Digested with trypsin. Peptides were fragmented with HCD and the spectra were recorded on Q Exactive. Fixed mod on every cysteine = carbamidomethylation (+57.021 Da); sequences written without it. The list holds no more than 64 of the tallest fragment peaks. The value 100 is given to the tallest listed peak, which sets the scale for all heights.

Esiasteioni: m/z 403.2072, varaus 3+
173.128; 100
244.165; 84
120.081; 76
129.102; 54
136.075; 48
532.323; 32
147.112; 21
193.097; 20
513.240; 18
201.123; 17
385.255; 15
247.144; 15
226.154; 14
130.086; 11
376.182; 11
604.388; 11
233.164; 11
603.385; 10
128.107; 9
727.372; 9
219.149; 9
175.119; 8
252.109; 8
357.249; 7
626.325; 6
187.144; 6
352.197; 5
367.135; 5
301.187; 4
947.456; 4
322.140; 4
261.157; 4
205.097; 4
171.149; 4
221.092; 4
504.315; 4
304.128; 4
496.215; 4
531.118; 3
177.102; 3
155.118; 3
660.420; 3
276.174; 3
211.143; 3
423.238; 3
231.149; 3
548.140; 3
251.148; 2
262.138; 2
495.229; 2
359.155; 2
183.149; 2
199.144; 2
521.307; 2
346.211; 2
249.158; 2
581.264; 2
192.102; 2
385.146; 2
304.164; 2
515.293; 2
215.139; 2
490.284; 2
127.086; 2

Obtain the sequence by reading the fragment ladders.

A neutral mass of 1206.600 Da follows from the precursor at m/z 403.2072 with charge 3+.

y ions in order from the C-terminus, measured from water plus a proton (19.018):
y1 147.112: +128.094 = K
y2 262.138: +115.026 = D
y3 376.182: +114.044 = N
y4 513.240: +137.058 = H
y5 626.325: +113.085 = L/I
y6 727.372: +101.047 = T
y8 947.456: +220.084 = a mass that would fit G + Y
From the end of the y ladder to the whole peptide (MH+): 260.15 = a mass that would fit F + L/I

From these steps alone: <gap 260.15><gap 220.084>TLHNDK. L stands for leucine or isoleucine, which have the same mass.

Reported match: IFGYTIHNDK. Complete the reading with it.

IF weighs 260.152, for the gap of 260.15.
GY weighs 220.085, for the gap of 220.084.
The peptide's calculated mass is 1206.603 Da.

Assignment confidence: high
Peak labels:
immonium F 120.081
y1-H2O 129.102
y1-NH3 130.086
immonium Y 136.075
y1 147.112
a2 233.164
b2 261.157
y2 262.138
int GYT-H2O 304.128
int GYT 322.140
int TIH 352.197
y3-NH3 359.155
int HND 367.135
y3 376.182
y4-H2O 495.229
y4-NH3 496.215
y4 513.240
y5 626.325
y6 727.372
y8 947.456